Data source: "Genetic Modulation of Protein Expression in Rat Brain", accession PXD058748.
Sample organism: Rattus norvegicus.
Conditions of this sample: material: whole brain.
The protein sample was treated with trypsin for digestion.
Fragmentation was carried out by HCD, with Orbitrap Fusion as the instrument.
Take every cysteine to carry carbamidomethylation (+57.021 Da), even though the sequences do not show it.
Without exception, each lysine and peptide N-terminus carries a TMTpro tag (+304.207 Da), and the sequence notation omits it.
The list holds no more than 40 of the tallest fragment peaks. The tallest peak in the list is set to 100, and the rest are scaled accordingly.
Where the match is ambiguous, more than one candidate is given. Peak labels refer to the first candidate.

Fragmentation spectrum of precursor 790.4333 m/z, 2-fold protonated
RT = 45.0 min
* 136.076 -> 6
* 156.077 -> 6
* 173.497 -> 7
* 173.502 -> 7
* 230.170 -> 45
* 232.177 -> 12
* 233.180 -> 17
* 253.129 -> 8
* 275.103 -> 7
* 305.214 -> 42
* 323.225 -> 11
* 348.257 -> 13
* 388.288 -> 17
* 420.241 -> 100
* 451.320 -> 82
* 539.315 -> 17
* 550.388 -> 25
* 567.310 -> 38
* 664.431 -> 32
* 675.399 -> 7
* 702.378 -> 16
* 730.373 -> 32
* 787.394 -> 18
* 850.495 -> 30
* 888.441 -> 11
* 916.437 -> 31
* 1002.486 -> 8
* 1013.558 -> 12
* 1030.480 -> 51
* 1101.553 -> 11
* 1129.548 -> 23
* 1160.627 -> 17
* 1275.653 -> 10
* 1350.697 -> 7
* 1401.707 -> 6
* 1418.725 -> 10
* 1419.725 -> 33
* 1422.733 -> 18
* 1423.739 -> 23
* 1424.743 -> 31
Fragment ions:
451.320: y1
550.388: y2
664.431: y3
850.495: y5
1013.558: y6
1160.627: y7
420.241: b1
567.310: b2
730.373: b3
787.394: b4
916.437: b5
1030.480: b6
1129.548: b7
539.315: a2
702.378: a3
888.441: a5
1002.486: a6
1101.553: a7
136.076: imm Y
305.214: tag ion
Proposed peptide: DFYGENVK (99%)
PTMs: only the fixed ones; Elemental formula: C60[13C]14H112N12[15N]4O21; Monoisotopic mass: 1578.8539 Da; Precursor error: -1.2 ppm; Explained intensity: 67%; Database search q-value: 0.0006; Protein's organism: Rattus norvegicus; Residues whose order the peaks leave open: none